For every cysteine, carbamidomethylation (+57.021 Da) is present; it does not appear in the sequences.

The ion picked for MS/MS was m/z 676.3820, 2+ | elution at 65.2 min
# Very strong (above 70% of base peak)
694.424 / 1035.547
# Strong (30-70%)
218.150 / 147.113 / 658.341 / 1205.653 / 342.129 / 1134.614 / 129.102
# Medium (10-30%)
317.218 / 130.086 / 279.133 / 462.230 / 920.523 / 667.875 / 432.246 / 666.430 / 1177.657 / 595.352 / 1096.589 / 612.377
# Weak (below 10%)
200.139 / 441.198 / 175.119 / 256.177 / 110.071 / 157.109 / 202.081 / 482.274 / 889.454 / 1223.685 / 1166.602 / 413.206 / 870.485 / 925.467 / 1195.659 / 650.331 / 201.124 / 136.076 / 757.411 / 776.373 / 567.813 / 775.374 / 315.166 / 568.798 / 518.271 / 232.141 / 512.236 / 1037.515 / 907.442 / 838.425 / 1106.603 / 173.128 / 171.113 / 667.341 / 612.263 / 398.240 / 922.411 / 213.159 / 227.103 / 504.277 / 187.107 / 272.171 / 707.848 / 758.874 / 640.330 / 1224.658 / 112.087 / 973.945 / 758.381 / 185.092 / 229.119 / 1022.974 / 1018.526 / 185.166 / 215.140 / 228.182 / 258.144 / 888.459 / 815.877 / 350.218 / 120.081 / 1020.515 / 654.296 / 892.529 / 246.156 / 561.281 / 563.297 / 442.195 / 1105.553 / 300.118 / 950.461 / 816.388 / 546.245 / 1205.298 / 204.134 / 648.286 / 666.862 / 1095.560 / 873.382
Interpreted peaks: 147.113 [y1+], 218.150 [y2+], 317.218 [y3+], 432.246 [y4+], 561.281 [y5+], 658.341 [y6+], 757.411 [y7+], 870.485 [y8+], 1096.589 [y10+], 1195.659 [y11+], 256.177 [b2+], 482.274 [b4+], 595.352 [b5+], 694.424 [b6+], 920.523 [b8+], 1035.547 [b9+], 518.271 [b9++], 1134.614 [b10+], 567.813 [b10++], 1205.653 [b11+], 129.102 [y1-H2O+], 130.086 [y1-NH3+], 200.139 [y2-H2O+], 201.124 [y2-NH3+], 640.330 [y6-H2O+], 1177.657 [y11-H2O+], 1018.526 [b9-NH3+], 228.182 [a2+], 666.430 [a6+], 892.529 [a8+], 667.875 [parent-NH3++], 171.113 [internal VA], 185.166 [internal LV-CO], 213.159 [internal LV], 227.103 [internal PE], 342.129 [internal PED], 441.198 [internal VPED], 512.236 [internal PEDVA], 112.087 [immonium R-NH3]
Hits:
#1 RVPELVPEDVAK (secure, 99%)
PTMs: none
Formula: C60H102N16O19
Theoretical neutral mass: 1350.7507 Da
Explained intensity: 74%
Bond coverage: 10 of 11
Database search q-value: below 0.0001

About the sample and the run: Peptides were produced with trypsin as the protease. The fragmentation method was HCD, and the measurements were made on Orbitrap Exploris 480.